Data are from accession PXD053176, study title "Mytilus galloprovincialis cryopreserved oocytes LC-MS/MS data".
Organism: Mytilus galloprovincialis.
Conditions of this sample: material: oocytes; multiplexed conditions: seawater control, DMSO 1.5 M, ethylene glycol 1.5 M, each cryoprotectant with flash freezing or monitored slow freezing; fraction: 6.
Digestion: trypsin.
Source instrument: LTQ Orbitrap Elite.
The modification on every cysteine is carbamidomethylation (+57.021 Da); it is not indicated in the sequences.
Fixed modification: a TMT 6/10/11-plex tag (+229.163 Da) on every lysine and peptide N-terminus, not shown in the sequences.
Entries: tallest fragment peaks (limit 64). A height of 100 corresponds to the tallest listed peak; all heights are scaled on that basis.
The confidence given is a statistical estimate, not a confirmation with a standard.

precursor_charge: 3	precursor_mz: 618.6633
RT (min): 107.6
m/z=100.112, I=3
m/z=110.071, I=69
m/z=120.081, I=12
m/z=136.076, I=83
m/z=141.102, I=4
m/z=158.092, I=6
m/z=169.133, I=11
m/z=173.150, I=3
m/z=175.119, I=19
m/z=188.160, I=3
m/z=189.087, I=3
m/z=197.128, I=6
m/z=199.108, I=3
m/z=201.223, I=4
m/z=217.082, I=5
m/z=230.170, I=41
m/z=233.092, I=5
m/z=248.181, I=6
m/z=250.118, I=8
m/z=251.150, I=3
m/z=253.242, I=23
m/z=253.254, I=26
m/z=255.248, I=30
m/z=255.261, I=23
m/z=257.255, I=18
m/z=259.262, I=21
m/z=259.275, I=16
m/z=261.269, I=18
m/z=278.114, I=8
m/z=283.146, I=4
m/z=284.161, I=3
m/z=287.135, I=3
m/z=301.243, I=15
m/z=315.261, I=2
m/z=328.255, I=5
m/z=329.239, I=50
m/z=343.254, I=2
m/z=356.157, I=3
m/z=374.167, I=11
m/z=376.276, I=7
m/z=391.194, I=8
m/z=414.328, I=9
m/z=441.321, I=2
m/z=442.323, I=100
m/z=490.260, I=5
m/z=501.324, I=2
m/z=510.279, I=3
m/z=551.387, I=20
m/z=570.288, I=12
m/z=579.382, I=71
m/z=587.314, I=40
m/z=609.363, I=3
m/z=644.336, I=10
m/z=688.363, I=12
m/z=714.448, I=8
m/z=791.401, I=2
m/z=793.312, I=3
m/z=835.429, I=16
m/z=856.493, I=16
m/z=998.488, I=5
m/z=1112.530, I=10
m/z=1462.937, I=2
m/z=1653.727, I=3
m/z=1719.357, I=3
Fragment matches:
imm H: 110.071
imm F: 120.081
imm Y: 136.076
y1-NH3+: 158.092
internal PV-CO: 169.133
y1+: 175.119
internal SE-CO: 189.087
internal PV: 197.128
internal TP: 199.108
internal SE: 217.082
cleaved tag: 230.170
internal YN-CO: 250.118
internal IH: 251.150
internal YN: 278.114
internal PVS: 284.161
y2-NH3+: 287.135
a1+: 301.243
b1+: 329.239
y3-NH3+: 374.167
y3+: 391.194
a2+: 414.328
b2+: 442.323
y4+: 490.260
b6++: 510.279
a3+: 551.387
y5-NH3+: 570.288
b3+: 579.382
y5+: 587.314
y6+: 688.363
y7+: 835.429
b5+: 856.493
y8+: 998.488
y9+: 1112.530
Peptide: VIHYNYFTPVSER 0.99
PTMs: only the fixed ones | Molecular formula: C84[13C]4H129N20[15N]O23 | Precursor error: +0.3 ppm | Bonds covered: 11 of 12 | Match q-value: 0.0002 | Protein: Mitochondrial pyruvate carrier (MGAL_10B051682, A0A8B6DV68) | Position in protein: 88-100 | Species: Mytilus galloprovincialis | Precursor neutral mass: 1852.968 Da | Order taken from the database: S11-E12